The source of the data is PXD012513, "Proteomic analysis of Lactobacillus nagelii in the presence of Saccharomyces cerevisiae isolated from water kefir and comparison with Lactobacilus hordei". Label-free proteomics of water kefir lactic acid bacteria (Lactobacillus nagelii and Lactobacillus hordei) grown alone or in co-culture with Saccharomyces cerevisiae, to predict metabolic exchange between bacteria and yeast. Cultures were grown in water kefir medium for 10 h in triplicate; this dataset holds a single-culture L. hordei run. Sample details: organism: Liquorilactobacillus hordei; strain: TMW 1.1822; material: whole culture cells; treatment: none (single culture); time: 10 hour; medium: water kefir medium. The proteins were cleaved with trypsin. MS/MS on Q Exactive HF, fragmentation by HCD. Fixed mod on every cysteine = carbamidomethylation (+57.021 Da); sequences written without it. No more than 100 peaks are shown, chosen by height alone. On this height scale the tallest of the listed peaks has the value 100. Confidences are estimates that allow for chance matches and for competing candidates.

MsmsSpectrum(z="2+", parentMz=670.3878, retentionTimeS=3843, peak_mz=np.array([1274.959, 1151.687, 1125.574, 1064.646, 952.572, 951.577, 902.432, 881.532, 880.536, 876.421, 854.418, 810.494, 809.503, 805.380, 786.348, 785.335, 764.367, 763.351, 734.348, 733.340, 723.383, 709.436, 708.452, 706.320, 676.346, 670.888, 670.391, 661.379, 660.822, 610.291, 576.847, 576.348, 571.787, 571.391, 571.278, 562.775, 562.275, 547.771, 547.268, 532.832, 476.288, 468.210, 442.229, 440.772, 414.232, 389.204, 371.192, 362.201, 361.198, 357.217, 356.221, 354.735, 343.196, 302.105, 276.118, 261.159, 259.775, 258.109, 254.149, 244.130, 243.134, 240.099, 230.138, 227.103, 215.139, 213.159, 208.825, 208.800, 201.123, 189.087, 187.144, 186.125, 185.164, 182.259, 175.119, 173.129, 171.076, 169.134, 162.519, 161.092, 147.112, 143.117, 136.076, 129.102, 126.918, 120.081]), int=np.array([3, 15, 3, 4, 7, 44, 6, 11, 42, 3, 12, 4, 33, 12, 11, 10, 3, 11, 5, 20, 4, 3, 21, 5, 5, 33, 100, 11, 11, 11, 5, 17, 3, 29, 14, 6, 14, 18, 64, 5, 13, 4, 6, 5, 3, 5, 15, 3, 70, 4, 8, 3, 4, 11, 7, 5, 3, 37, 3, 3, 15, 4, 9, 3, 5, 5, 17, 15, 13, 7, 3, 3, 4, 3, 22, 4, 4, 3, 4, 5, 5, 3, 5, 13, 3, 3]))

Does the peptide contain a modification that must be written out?
None.

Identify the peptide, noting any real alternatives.
STSLAATHGLLIR
Conf.: 0.99
Runners-up: nothing close

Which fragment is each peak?
y1 (175.12); y5 (571.39); y6 (708.45); y7 (809.50); y8 (880.54); y8++ (440.77); y9 (951.58); y9++ (476.29); y10 (1064.65); y10++ (532.83); y11 (1151.69); y11++ (576.35); b2 (189.09); b3 (276.12); b4 (389.20); b2-H2O (171.08); b3-H2O (258.11); b4-H2O (371.19); b5-H2O (442.23); a2 (161.09); precursor-H2O++ (661.38); precursor++ (670.39); int SL-CO (173.13); int SL (201.12); int AAT (244.13); int SLAA (343.20); y11++ isotope (576.85); precursor++ isotope (670.89); y8 isotope (881.53)

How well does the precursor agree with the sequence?
Against the calculated m/z of 670.3883, the error is -0.7 ppm.

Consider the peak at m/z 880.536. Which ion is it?
It is y8 at m/z 880.536: the last 8 residues (ATHGLLIR), charge 1+.